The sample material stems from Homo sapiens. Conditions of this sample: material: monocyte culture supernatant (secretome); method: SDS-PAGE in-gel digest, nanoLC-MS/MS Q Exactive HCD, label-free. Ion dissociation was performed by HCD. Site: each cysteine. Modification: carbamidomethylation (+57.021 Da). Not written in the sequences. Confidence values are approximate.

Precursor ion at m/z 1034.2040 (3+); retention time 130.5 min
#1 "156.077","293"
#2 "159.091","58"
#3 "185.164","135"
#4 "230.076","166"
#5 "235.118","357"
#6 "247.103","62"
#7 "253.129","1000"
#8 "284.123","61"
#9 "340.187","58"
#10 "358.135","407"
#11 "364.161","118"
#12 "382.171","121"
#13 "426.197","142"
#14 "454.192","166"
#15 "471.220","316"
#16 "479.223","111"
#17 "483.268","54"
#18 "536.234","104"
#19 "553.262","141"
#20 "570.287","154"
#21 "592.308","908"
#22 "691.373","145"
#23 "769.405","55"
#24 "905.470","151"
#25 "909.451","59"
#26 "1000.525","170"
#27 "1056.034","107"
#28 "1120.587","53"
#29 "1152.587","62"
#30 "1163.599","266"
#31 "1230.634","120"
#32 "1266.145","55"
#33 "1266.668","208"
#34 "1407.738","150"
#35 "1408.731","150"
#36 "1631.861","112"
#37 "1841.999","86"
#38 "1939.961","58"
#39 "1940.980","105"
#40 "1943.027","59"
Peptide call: NN[+0.9840]QLVAGYLQGPNVNLEEKIDVVPIEPH (0.75); or N[+0.9840]NQLVAGYLQGPNVNLEEKIDVVPIEPH (0.15)
The site of the modification is ambiguous.
Source protein: Interleukin-1 receptor antagonist protein (IL1RN, P18510) | Protein positions: 52-79 | Measured neutral mass: 3099.590 Da
Fragment annotation for the leading candidate:
#1 "156.077","293" y1
#2 "159.091","58" n/a
#3 "185.164","135" n/a
#4 "230.076","166" b2
#5 "235.118","357" y2-H2O
#6 "247.103","62" n/a
#7 "253.129","1000" y2
#8 "284.123","61" n/a
#9 "340.187","58" internal-PIE
#10 "358.135","407" b3
#11 "364.161","118" y3-H2O
#12 "382.171","121" y3
#13 "426.197","142" n/a
#14 "454.192","166" b4-NH3
#15 "471.220","316" b4
#16 "479.223","111" n/a
#17 "483.268","54" n/a
#18 "536.234","104" n/a
#19 "553.262","141" b5-NH3
#20 "570.287","154" b5
#21 "592.308","908" y5
#22 "691.373","145" y6
#23 "769.405","55" n/a
#24 "905.470","151" y8
#25 "909.451","59" n/a
#26 "1000.525","170" n/a
#27 "1056.034","107" n/a
#28 "1120.587","53" y20(2+)
#29 "1152.587","62" n/a
#30 "1163.599","266" n/a
#31 "1230.634","120" y22(2+)
#32 "1266.145","55" y23(2+)
#33 "1266.668","208" n/a
#34 "1407.738","150" n/a
#35 "1408.731","150" n/a
#36 "1631.861","112" y14
#37 "1841.999","86" n/a
#38 "1939.961","58" n/a
#39 "1940.980","105" n/a
#40 "1943.027","59" n/a